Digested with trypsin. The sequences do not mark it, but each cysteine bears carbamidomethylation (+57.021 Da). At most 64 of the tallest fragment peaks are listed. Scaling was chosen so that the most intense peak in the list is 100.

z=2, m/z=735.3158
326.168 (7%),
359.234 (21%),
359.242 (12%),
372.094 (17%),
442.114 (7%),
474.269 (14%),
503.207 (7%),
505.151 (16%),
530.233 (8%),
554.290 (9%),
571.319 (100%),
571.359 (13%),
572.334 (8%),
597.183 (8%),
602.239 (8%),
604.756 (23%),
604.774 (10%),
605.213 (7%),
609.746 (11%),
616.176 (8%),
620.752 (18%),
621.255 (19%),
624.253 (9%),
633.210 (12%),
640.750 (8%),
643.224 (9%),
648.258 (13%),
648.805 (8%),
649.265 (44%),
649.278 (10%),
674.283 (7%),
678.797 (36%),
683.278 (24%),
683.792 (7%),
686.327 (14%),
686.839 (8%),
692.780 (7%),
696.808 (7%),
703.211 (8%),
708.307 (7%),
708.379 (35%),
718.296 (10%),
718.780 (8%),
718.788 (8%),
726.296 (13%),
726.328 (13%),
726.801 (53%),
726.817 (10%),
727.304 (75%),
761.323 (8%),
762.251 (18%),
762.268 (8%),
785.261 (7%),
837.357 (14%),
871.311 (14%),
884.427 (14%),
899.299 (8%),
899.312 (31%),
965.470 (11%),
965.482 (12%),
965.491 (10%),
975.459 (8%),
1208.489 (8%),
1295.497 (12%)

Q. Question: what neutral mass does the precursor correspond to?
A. Using (m/z − 1.00728) × 2, the mass is 1468.617 Da.

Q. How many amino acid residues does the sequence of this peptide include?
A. Number of residues: 11.

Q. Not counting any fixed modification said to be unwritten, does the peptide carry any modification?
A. Yes. The peptide carries the following: phosphorylation on Y3.

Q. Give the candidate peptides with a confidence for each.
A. NFY[Phospho]QEHPDLAR 0.99

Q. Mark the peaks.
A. 359.24: y3, 372.09: internal-Y[Phospho]Q, 474.27: y4, 505.15: b3, 554.29: y5-NH3, 571.32: y5, 604.76: y9(2+), 605.21: a4, 616.18: b4-NH3, 633.21: b4, 648.26: b10(2+), 686.33: parent-H3PO4(2+), 708.38: y6, 726.80: parent-NH3(2+), 727.30: parent-NH3(2+)+i, 762.25: b5, 871.31: a6, 899.31: b6, 965.48: y8, 1295.50: b10

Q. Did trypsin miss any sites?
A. Zero missed sites.

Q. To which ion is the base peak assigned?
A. The signal at m/z 571.319 corresponds to y5, namely the last 5 residues (PDLAR), charge 1+.

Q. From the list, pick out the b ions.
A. b3, b4, b5, b6 and b10.